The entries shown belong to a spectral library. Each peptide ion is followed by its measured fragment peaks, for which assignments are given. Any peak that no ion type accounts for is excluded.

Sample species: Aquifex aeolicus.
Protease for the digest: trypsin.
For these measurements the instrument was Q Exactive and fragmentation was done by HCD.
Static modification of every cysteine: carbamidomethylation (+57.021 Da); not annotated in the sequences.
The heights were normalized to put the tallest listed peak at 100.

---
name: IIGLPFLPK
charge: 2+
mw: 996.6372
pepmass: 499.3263
moz: [199.180, 217.134, 226.155, 227.175, 244.166, 245.128, 268.165, 284.197, 357.249, 358.213, 415.233, 601.370, 714.459, 771.476, 884.564]
rel_int: [100, 9, 9, 24, 55, 24, 4, 25, 10, 22, 24, 64, 4, 79, 15]
ion: ["a2", "internal-PF-CO", "y2-H2O", "b2", "y2", "internal-PF", "internal-GLP", "b3", "y3", "internal-LPF", "internal-GLPF", "y5", "y6", "y7", "y8"]
Match confidence: 99%

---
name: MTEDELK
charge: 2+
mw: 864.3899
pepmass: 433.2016
moz: [205.101, 233.095, 260.197, 371.229, 374.119, 389.240, 475.166, 504.266, 615.298, 633.309, 734.357]
rel_int: [23, 12, 31, 10, 8, 10, 15, 21, 10, 45, 100]
ion: ["a2", "b2", "y2", "y3-H2O", "internal-EDE", "y3", "internal-TEDE", "y4", "y5-H2O", "y5", "y6"]
Match confidence: 99%

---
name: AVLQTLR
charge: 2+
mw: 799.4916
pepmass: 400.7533
moz: [158.093, 171.113, 175.119, 215.139, 242.150, 271.176, 288.203, 306.694, 315.701, 343.198, 372.222, 389.251, 499.300, 500.284, 517.310, 612.383, 613.367, 630.393, 729.462]
rel_int: [3, 25, 15, 4, 8, 2, 4, 2, 4, 2, 3, 31, 5, 10, 46, 2, 5, 100, 3]
ion: ["y1-NH3", "b2", "y1", "internal-TL", "internal-LQ", "y2-NH3", "y2", "y5-H2O²⁺", "y5²⁺", "internal-LQT", "y3-NH3", "y3", "y4-H2O", "y4-NH3", "y4", "y5-H2O", "y5-NH3", "y5", "y6"]
Match confidence: 99%

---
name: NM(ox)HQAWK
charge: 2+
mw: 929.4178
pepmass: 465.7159
moz: [159.092, 433.719, 515.269, 532.286, 598.240, 669.346]
rel_int: [59, 100, 57, 72, 80, 100]
ion: ["immonium W", "precursor-CH4SO²⁺", "y4-NH3", "y4", "b5", "y5"]
Match confidence: 98%

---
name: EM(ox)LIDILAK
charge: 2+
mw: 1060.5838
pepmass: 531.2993
moz: [201.123, 213.086, 218.150, 259.075, 277.086, 331.234, 342.202, 372.158, 413.242, 444.318, 455.285, 559.346, 672.428, 785.513]
rel_int: [16, 27, 49, 100, 23, 40, 52, 51, 21, 29, 19, 87, 73, 99]
ion: ["y2-NH3", "b2-CH4SO", "y2", "b2-H2O", "b2", "y3", "internal-LID", "b3-H2O", "internal-DILA", "y4", "internal-LIDI", "y5", "y6", "y7"]
Match confidence: 99%